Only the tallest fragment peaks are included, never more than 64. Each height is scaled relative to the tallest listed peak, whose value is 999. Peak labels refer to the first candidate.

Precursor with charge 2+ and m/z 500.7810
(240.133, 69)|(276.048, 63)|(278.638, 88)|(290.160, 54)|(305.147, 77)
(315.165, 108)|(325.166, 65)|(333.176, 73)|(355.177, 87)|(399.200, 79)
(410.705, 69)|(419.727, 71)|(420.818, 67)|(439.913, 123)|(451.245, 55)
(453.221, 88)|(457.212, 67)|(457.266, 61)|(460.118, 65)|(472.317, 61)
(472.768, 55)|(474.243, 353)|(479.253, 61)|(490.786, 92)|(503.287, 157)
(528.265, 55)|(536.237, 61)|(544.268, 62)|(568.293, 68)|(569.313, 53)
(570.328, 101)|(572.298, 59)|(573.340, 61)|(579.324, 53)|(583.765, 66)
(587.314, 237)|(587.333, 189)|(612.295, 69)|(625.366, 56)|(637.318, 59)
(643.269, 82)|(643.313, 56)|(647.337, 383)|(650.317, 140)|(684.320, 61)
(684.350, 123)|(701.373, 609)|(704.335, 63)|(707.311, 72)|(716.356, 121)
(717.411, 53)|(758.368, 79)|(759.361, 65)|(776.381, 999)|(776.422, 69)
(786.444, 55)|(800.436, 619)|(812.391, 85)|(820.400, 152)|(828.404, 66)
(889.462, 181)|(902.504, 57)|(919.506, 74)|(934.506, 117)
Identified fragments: y7 800.44; y6 701.37; y4 474.24; y5 587.33; y6-17 684.35; y4-17 457.21; y8^2+ 457.27
Peptide call: SLVNINANR (confidence 0.99)
Calculated mass: 999.5461 Da
Backbone bonds with an ion: 5 of 8
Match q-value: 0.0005
Likely also present: LLEGSGLEGK, charge 2, m/z 501.78; its peaks: y3 333.18; y5 503.29; y7 647.34; y8 776.38; y9 889.46

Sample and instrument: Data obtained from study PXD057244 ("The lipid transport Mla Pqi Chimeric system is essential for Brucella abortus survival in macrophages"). Organism(s): Brucella abortus. Conditions of this sample: material: cell lysate; extract: Strep-tag affinity pull-down of MpcA (MagStrep XT beads). Enzyme used for proteolysis: trypsin. Spectrometer: timsTOF Pro.